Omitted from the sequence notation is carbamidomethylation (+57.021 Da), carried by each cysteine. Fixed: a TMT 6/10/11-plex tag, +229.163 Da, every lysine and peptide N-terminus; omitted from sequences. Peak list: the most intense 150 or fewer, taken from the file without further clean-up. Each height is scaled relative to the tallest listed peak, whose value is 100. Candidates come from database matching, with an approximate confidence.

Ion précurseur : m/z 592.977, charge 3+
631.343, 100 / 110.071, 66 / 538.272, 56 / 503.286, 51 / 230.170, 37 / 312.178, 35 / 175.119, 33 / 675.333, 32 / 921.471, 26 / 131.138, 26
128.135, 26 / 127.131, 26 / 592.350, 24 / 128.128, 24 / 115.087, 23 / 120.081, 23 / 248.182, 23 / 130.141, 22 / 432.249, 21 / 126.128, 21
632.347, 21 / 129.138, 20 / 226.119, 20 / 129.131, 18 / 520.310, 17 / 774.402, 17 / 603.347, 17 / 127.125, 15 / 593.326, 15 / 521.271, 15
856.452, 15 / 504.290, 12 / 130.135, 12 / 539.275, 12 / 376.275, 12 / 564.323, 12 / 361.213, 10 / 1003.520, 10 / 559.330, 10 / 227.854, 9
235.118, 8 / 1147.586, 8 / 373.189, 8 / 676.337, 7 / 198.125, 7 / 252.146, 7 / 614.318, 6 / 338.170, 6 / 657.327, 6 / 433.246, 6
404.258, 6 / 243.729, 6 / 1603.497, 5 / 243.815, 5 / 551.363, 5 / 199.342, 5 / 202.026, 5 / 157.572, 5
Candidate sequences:
1. MAAQPQFVHPEHR | 99%
Modifications: only the fixed ones | Share of listed intensity explained: 80% | From protein: Calsyntenin-1 (CLSTN1, O94985) | Residues: 825-837 | Organism: Homo sapiens | Cleavage: one end was not made by the enzyme
Peak assignments: [(110.071, "imm(H)"), (120.081, "imm(F)"), (126.128, "reporter"), (127.125, "reporter"), (127.131, "reporter"), (128.128, "reporter"), (128.135, "reporter"), (129.131, "reporter"), (129.138, "reporter"), (130.135, "reporter"), (130.141, "reporter"), (131.138, "reporter"), (175.119, "y1"), (198.125, "internal QP-28"), (226.119, "internal QP"), (230.170, "tag ion"), (235.118, "internal HP"), (312.178, "y2"), (338.170, "y5^2"), (361.213, "b1"), (373.189, "internal PQF"), (404.258, "a2"), (432.249, "b2"), (503.286, "b3"), (504.290, "b3+i"), (538.272, "y4"), (539.275, "y4+i"), (603.347, "a4"), (614.318, "b4-17"), (631.343, "b4"), (632.347, "b4+i"), (657.327, "y5-18"), (675.333, "y5"), (676.337, "y5+i"), (774.402, "y6"), (856.452, "b6"), (921.471, "y7"), (1003.520, "b7")]

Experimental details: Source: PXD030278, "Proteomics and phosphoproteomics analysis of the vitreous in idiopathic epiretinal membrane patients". Source organism: Homo sapiens. Vitreous lysed with protease and phosphatase inhibitors, acetone-precipitated, trypsin-digested, TMT-labelled, high-pH RP fractionated into 9 fractions, IMAC phosphopeptide enrichment; nanoLC-MS/MS on Orbitrap Exploris 480 with FAIMS, DDA HCD. Experimental condition: material: vitreous humor. Peptides were generated by digestion with trypsin. Spectra were recorded on Orbitrap Exploris 480 using HCD fragmentation.